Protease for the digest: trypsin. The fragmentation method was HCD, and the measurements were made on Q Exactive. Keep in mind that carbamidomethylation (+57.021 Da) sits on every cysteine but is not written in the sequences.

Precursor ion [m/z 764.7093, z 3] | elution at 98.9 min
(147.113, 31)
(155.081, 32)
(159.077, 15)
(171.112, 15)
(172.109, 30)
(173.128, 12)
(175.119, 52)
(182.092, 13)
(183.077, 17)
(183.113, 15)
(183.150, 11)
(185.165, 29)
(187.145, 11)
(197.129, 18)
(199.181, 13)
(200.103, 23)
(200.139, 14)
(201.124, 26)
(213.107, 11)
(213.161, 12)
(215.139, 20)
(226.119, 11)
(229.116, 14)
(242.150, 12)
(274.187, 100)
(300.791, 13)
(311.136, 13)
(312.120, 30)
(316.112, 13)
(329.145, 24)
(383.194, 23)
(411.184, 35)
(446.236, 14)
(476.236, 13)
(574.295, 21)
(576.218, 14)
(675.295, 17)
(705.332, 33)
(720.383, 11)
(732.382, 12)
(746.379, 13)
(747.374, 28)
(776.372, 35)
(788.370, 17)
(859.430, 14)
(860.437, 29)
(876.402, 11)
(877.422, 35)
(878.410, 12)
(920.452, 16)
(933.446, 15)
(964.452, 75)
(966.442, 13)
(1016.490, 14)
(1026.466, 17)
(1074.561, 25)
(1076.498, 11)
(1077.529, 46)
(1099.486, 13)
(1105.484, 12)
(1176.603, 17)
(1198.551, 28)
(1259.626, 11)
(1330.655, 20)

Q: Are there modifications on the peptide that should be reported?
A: Yes; oxidation on M10.

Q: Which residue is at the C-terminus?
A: R = arginine.

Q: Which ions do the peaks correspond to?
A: internal LG (171.112), a2 (172.109), internal LS-CO (173.128), y1 (175.119), b2-H2O (182.092), b2-NH3 (183.077), internal LS-H2O (183.113), internal VL-CO (185.165), b2 (200.103), internal LS (201.124), internal VL (213.161), internal EV (229.116), y2 (274.187), b3-H2O (311.136), b3-NH3 (312.120), b3 (329.145), b4-NH3 (411.184), y4 (446.236), b9-H2O^2 (476.236), y5 (574.295), y6 (705.332), y7 (776.372), y8 (877.422), y9 (964.452), y10 (1077.529), b10-NH3 (1099.486), y11 (1176.603), b11-NH3 (1198.551)

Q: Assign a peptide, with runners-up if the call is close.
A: QAEVLGYHAM[+15.9949]VLSTAMQGDVR, very high

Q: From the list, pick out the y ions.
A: y1, y2, y4, y5, y6, y7, y8, y9, y10 and y11.

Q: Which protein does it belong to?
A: Glycerate kinase (Glyctk, Q0VGK3), residues 322 to 342.

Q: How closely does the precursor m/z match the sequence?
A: The calculated m/z equals 764.7086; accordingly, the error equals +1.0 ppm.

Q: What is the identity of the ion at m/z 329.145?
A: mz=329.145; ion=b3; description=the first 3 residues (QAE), charge 1+